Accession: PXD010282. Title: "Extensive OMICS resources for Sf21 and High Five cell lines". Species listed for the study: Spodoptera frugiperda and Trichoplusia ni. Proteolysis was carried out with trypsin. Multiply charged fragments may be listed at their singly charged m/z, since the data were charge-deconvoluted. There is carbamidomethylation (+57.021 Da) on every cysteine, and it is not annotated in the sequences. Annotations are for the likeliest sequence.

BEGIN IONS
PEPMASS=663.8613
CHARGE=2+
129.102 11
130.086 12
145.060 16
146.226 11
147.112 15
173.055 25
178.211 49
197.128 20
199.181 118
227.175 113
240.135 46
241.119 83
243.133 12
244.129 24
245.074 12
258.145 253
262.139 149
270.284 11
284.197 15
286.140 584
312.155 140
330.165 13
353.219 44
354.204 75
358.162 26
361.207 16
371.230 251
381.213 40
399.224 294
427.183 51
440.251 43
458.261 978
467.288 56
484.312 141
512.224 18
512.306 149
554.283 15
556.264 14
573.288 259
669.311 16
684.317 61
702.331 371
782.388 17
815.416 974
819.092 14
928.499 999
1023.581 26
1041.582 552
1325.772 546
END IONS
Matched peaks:
m/z 147.112: y1 +K
m/z 262.139: y2 +D
m/z 361.207: y3 +V
m/z 458.261: y4 +P
m/z 573.288: y5 +D
m/z 702.331: y6 +E
m/z 815.416: y7 +L
m/z 928.499: y8 +L
m/z 1041.582: y9 +L
m/z 173.055: b2 +N[Deamidated]G
m/z 286.140: b3 +I
m/z 399.224: b4 +L
m/z 512.306: b5 +L
m/z 129.102: y1-H2O
m/z 130.086: y1-NH3
m/z 244.129: y2-H2O
m/z 440.251: y4-H2O
m/z 556.264: y5-NH3
m/z 684.317: y6-H2O
m/z 1023.581: y9-H2O
m/z 381.213: b4-H2O
m/z 145.060: a2
m/z 258.145: a3
m/z 371.230: a4
m/z 484.312: a5
m/z 197.128: int. PV
m/z 199.181: int. IL-CO
m/z 227.175: int. IL
m/z 243.133: int. LE
m/z 284.197: int. GIL
m/z 312.155: int. DPV
m/z 358.162: int. LED
m/z 427.183: int. DPVD
Peptide call: N[Deamidated]GILLLEDPVDK
Chance of being right: 98%
Competing matches: none close
Formula: C59H99N13O21 | Bond coverage: 10 of 11 | Observed mass: 1325.708 Da